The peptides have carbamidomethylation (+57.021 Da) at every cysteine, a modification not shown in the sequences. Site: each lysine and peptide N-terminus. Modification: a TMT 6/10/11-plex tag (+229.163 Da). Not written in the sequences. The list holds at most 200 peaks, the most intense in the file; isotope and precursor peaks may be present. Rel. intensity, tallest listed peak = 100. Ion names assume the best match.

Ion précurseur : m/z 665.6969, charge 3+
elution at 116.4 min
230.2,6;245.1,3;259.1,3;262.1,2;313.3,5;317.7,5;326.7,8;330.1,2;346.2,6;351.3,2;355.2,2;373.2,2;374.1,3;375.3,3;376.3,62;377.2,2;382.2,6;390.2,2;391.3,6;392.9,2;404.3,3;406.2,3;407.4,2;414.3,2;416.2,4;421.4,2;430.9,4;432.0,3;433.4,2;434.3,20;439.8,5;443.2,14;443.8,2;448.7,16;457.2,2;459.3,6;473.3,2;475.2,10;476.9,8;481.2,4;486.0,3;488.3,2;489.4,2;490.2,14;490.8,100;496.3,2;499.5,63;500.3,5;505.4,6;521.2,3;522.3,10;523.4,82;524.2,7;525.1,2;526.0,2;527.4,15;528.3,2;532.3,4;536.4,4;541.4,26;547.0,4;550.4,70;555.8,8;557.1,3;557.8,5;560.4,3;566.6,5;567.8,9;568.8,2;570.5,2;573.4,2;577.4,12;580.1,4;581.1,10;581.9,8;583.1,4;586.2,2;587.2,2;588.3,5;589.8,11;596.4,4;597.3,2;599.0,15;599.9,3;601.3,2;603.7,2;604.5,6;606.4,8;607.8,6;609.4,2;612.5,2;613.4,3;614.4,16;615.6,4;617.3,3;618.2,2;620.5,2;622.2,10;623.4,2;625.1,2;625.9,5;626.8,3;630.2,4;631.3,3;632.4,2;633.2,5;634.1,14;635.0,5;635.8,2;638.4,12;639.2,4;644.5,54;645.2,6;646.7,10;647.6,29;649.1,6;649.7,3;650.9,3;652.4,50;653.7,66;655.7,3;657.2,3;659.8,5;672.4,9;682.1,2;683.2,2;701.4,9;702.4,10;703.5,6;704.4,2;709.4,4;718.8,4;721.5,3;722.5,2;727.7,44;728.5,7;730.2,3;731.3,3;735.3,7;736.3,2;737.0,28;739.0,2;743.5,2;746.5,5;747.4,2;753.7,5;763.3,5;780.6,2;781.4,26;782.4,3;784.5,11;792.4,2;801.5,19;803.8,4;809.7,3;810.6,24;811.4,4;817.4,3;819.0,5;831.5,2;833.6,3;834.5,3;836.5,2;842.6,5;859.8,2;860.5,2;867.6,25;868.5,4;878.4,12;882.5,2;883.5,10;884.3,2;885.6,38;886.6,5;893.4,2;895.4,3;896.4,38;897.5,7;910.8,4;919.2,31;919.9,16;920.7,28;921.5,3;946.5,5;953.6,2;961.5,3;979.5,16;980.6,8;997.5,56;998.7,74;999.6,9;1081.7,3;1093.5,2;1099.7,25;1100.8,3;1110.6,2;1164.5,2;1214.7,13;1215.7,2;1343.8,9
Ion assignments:
m/z 376.3: y1
m/z 377.2: y1 13C
m/z 414.3: b2
m/z 434.3: b7-H2O²⁺
m/z 443.2: b7²⁺
m/z 448.7: y5²⁺
m/z 490.8: b8-H2O²⁺
m/z 499.5: a3 or y6²⁺
m/z 523.4: y2
m/z 527.4: b3
m/z 528.3: b3 13C
m/z 541.4: b9-H2O²⁺
m/z 550.4: b9²⁺
m/z 555.8: y7²⁺
m/z 599.0: b10-H2O²⁺
m/z 606.4: y8²⁺
m/z 614.4: b4
m/z 615.6: b4 13C
m/z 652.4: y3
m/z 672.4: b11²⁺
m/z 737.0: b12²⁺
m/z 781.4: y4
m/z 782.4: y4 13C
m/z 784.5: b6
m/z 801.5: b13-H2O²⁺
m/z 810.6: b13²⁺
m/z 867.6: b7-H2O
m/z 868.5: b7-H2O 13C
m/z 878.4: y5-H2O
m/z 885.6: b7
m/z 886.6: b7 13C
m/z 896.4: y5
m/z 897.5: y5 13C
m/z 979.5: y6-H2O
m/z 980.6: y6-H2O 13C
m/z 997.5: y6
m/z 998.7: b8
m/z 999.6: b8 13C
m/z 1099.7: b9
m/z 1100.8: b9 13C
m/z 1110.6: y7
m/z 1214.7: b10
m/z 1215.7: b10 13C
m/z 1343.8: b11
Proposed peptide: PSLSLGTITDEEM[Oxidation]K
Estimated probability: 0.95
Runners-up: none in contention
Modified residues: oxidation on M13; Elemental formula: C80[13C]8H149N17[15N]2O30S; Monoisotopic mass: 1994.0648 Da; Precursor mass error: +2.1 ppm; Share of listed intensity explained: 54%; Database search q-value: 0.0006; Residues the ladder does not order: P1-S2, L5-G6

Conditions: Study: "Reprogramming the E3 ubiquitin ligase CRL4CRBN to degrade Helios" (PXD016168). Origin (species): Homo sapiens. Conditions of this sample: run type: fraction series; strain: Jurkat; material: cells; health: T-cell acute lymphoblastic leukemia cell line; time: 4 hours; tmt channels: vehicle (DMSO) x3, ALV1 1 µM, ALV2 1 µM; fraction: 8. Digestion: trypsin. Mass spectrometer Orbitrap Fusion Lumos, fragmentation CID. MS2 resolution: low (0.5 m/z tolerance).